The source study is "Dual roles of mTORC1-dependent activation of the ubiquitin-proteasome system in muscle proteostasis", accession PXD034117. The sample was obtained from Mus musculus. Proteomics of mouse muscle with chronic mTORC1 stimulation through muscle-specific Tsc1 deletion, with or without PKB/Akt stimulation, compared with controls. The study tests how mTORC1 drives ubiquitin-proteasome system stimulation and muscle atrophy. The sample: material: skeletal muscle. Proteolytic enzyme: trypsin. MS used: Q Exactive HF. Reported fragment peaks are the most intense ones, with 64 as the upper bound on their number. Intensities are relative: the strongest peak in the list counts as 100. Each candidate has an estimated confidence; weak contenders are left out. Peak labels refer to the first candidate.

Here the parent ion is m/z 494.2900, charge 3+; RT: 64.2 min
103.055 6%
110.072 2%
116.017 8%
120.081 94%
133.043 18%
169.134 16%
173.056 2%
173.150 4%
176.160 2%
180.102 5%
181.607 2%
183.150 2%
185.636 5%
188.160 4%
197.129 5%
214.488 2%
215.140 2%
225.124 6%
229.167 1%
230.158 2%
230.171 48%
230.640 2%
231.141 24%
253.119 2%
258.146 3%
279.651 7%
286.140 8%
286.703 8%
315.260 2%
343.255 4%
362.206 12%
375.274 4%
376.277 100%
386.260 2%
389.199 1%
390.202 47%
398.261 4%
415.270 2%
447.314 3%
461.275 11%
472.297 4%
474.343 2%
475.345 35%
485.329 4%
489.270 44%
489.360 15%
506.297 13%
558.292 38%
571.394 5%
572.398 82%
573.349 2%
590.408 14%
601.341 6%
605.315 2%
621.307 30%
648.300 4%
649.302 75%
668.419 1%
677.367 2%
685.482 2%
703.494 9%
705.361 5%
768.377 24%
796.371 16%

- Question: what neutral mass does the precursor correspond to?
  Computed: 1479.848 Da. Method: (m/z − 1.00728) × 3.

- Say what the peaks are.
  376.28 y1 | 475.35 y2 | 572.40 y3 | 286.70 y3++ | 685.48 y4 | 390.20 b1 | 489.27 b2 | 649.30 b3 | 796.37 b4 | 362.21 a1 | 461.28 a2 | 621.31 a3 | 768.38 a4 | 169.13 int. PV-CO | 197.13 int. PV | 120.08 Imm-F | 133.04 Imm-C(cam) | 230.17 whole tag

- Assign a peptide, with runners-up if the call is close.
    [TMT6plex]-C[Carbamidomethyl]VC[Carbamidomethyl]FLPVK[TMT6plex]	confident

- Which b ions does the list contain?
  b1, b2, b3 and b4.

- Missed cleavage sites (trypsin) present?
  None present.

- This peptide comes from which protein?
  Trimeric intracellular cation channel type A (Tmem38a, Q3TMP8), residues 108 to 115.

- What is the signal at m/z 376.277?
  At m/z 376.277: y1, corresponding to the last residue (K), charge 1+.